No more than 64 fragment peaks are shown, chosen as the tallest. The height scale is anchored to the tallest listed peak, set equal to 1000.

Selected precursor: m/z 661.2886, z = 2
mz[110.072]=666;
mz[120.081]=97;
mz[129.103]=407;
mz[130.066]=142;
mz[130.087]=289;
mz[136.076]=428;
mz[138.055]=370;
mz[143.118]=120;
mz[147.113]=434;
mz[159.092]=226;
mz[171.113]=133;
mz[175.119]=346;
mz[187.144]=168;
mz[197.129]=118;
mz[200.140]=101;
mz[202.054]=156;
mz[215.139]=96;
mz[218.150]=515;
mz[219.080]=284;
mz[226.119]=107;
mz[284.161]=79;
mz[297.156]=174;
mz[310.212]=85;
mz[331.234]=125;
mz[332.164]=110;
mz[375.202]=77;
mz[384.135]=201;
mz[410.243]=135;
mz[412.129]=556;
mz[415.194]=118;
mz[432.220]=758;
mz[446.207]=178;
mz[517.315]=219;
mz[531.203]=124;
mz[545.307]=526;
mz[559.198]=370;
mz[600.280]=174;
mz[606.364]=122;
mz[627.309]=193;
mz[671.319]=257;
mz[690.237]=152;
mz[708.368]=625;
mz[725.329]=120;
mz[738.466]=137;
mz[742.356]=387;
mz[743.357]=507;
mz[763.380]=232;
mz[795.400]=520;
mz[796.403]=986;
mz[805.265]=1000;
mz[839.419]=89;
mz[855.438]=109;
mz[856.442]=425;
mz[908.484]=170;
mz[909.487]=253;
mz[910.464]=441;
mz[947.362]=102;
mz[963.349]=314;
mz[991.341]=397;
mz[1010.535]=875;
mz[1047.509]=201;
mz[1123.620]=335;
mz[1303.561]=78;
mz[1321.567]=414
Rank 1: (fo)-MDHFMDWLAK
Assignment confidence: fairly high
Modified residues: formylation on the N-terminus
Mass error: -0.4 ppm
Share of listed intensity explained: 38%
Bond coverage: 8 of 9
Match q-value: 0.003
Order not shown by the fragments: M1-D2
Fragment ions:
  110.072 immonium H
  120.081 immonium F
  129.103 y1-H2O
  130.087 y1-NH3
  147.113 y1
  159.092 immonium W
  200.140 y2-H2O
  218.150 y2
  331.234 y3
  384.135 a3
  412.129 b3
  517.315 y4
  531.203 a4
  559.198 b4
  690.237 b5
  763.380 y6
  805.265 b6
  963.349 a7
  991.341 b7
  1047.509 y8
  1321.567 prec

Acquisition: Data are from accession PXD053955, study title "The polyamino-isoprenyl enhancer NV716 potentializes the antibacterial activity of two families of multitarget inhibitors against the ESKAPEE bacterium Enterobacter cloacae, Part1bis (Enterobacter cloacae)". Taxonomy: Enterobacter cloacae. Conditions of this sample: strain: ATCC 23355; material: cell lysate; extract: streptavidin enrichment of click-labelled proteins. Enzyme used for proteolysis: trypsin. The mass spectrometer used for acquisition was Q Exactive Plus. Fragment peaks have been charge-reduced to 1+ wherever their charge could be determined.